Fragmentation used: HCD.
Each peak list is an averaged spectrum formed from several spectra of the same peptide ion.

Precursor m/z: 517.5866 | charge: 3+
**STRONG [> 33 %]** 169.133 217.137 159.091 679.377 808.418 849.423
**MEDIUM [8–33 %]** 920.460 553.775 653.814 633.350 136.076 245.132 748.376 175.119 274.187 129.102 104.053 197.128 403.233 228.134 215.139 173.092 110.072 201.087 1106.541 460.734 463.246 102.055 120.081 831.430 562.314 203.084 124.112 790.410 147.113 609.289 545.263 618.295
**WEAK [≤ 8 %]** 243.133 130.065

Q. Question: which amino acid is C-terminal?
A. Lysine, symbol K.

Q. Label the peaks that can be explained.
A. 147.113 [y1]; 463.246 [y3]; 562.314 [y4]; 633.350 [y5]; 748.376 [y6]; 849.423 [y7]; 920.460 [y8]; 460.734 [y8^2]; 1106.541 [y9]; 553.775 [y9^2]; 618.295 [y10^2]; 653.814 [y11^2]; 245.132 [b2]; 129.102 [y1-18]; 545.263 [y9-17^2]; 609.289 [y10-18^2]; 217.137 [a2]; 173.092 [int. AT]; 201.087 [int. AE]; 203.084 [int. MA]; 102.055 [E immonium]; 104.053 [M immonium]; 159.091 [W immonium]

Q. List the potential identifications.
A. LMAEWATDAVC[+57.0215]RK (prob. 99%)

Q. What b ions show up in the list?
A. b2.

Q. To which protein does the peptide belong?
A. Anaerobic glycerol-3-phosphate dehydrogenase subunit A (glpA, P0A9C0), residues 360 to 372.

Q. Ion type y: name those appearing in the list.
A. y1, y3, y4, y5, y6, y7, y8, y9, y10 and y11.

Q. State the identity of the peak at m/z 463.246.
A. The peak at m/z 463.246 is y3: the last 3 residues (CRK), charge 1+.